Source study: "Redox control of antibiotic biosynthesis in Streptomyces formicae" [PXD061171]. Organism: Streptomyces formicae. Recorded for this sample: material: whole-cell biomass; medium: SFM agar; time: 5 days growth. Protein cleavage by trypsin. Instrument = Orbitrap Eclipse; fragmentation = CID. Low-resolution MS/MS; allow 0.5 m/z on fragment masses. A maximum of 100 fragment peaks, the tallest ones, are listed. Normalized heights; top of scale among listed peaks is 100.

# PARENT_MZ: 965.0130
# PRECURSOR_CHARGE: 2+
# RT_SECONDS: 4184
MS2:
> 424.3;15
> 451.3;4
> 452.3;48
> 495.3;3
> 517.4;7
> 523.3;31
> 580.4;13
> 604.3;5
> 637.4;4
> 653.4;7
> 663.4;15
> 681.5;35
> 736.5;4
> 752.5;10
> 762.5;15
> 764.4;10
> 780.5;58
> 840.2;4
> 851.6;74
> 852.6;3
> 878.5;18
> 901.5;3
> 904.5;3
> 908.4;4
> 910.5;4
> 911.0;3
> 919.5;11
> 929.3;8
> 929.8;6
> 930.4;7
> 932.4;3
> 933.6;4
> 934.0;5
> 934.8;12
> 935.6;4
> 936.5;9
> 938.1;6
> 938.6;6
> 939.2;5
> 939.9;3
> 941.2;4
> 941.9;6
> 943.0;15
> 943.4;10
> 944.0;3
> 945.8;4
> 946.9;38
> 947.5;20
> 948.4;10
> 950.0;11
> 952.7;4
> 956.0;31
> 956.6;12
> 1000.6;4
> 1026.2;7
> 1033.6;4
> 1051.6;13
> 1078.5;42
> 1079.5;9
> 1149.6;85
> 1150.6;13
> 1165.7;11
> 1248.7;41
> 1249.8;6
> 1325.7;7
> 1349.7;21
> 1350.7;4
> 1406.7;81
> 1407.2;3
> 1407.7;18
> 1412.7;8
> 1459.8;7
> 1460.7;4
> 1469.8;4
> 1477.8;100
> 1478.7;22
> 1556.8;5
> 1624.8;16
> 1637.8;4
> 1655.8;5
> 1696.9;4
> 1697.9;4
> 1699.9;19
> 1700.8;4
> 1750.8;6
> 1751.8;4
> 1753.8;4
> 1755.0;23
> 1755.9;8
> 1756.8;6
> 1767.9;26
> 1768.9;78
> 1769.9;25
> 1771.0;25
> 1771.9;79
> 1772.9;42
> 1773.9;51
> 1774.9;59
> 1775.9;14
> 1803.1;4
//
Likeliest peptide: [TMTpro]-FAGTVALSNC[Carbamidomethyl]SGSVVR - 0.99
Mods: a TMTpro tag on the N-terminus and carbamidomethylation on C10 | Elemental formula: C76[13C]7H138N22[15N]2O26S | Calculated monoisotopic mass: 1928.0110 Da | Precursor mass error: +0.2 ppm | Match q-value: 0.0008 | Measured neutral mass: 1928.011 Da | Peptide ends: one end was not made by the enzyme | Residues the ladder does not order: L7-S8
Interpreted peaks: 424.3 is a1, 452.3 is b1, 495.3 is a2, 517.4 is y5, 523.3 is b2, 580.4 is b3, 604.3 is y6, 653.4 is a4, 663.4 is b4-18, 681.5 is b4, 752.5 is a5, 762.5 is b5-18, 764.4 is y7, 780.5 is b5, 851.6 is b6, 852.6 is b6 iso1, 878.5 is y8, 947.5 is y9-18, 948.4 is y9-18 iso1, 956.0 is precursor-18^2, 1033.6 is b8-18, 1051.6 is b8, 1078.5 is y10, 1079.5 is y10 iso1, 1149.6 is y11, 1150.6 is y11 iso1, 1165.7 is b9, 1248.7 is y12, 1249.8 is y12 iso1, 1325.7 is b10, 1349.7 is y13, 1350.7 is y13 iso1, 1406.7 is y14, 1412.7 is b11, 1459.8 is y15-18, 1469.8 is b12, 1477.8 is y15, 1478.7 is y15 iso1, 1556.8 is b13, 1637.8 is b14-18, 1655.8 is b14, 1755.0 is b15, 1755.9 is b15 iso1